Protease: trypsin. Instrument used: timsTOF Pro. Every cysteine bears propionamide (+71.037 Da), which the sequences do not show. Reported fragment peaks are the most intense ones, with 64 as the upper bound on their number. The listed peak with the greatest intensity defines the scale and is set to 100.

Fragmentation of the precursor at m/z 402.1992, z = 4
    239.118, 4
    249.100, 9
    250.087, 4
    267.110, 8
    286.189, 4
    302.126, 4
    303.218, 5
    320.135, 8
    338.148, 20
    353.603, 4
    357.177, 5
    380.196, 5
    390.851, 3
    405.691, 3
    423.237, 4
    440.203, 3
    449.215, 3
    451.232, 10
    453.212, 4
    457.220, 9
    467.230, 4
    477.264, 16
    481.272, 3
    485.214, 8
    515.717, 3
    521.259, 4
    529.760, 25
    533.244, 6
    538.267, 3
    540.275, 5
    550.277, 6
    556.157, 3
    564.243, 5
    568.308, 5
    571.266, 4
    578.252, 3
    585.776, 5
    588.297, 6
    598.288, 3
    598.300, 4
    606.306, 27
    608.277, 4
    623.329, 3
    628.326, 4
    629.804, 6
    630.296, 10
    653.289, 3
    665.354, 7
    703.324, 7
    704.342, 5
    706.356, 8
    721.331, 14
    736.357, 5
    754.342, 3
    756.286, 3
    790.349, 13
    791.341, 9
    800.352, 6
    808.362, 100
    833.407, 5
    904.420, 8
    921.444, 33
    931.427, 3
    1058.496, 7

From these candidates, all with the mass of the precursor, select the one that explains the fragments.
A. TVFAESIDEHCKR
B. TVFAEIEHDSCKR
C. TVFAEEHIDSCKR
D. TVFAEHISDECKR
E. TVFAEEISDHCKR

D, which is TVFAEHISDECKR. Matched ions (b and y): 6 for A, 6 for B, 6 for C, 10 for D and 6 for E.

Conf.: firm
What each peak is:
internal EH-H2O	249.100
internal EH	267.110
y2-NH3	286.189
y2	303.218
internal AEH-H2O	320.135
internal AEH	338.148
internal EHI	380.196
internal AEHI	451.232
internal HISD	453.212
internal EHIS	467.230
y3	477.264
internal FAEH	485.214
y8++	529.760
y4-H2O	588.297
y4	606.306
y10++	629.804
y11++	703.324
y5	721.331
y6-H2O	790.349
y6-NH3	791.341
y6	808.362
y7-NH3	904.420
y7	921.444
y8	1058.496